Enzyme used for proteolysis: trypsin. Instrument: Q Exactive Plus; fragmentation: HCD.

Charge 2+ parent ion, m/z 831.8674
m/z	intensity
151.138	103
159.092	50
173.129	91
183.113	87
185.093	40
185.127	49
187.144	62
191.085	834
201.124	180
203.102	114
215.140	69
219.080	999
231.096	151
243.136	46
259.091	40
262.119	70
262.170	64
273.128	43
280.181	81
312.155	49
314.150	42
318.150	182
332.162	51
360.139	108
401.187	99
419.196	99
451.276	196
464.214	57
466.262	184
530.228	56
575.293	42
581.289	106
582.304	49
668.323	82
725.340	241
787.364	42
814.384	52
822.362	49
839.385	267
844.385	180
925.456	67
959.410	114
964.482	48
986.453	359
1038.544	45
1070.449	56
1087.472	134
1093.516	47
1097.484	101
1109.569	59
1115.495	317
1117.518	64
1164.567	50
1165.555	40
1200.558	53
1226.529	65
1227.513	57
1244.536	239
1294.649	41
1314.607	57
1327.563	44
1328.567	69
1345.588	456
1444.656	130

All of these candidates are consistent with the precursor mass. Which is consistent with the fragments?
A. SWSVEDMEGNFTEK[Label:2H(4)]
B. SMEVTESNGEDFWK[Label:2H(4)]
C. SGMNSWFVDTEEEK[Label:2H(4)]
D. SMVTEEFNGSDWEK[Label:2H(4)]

Result: D, SMVTEEFNGSDWEK[Label:2H(4)]. Match counts for b and y ions: 2 for A, 5 for B, 2 for C and 15 for D.

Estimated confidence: 0.99
What each peak is: y1 = 151.138; imm(W) = 159.092; internal VT-CO = 173.129; internal VT-H2O = 183.113; a2 = 191.085; internal VT = 201.124; internal TE-CO = 203.102; b2 = 219.080; internal TE = 231.096; internal EE = 259.091; internal FN = 262.119; y2-H2O = 262.170; y2 = 280.181; b3 = 318.150; internal MVT = 332.162; internal TEE = 360.139; b4-H2O = 401.187; b4 = 419.196; y3 = 466.262; b5-H2O = 530.228; y4 = 581.289; y5 = 668.323; y6 = 725.340; y7-NH3 = 822.362; y7 = 839.385; y8 = 986.453; y9-H2O = 1097.484; y9 = 1115.495; y10-H2O = 1226.529; y10-NH3 = 1227.513; y10 = 1244.536; y11-NH3 = 1328.567; y11 = 1345.588; y12 = 1444.656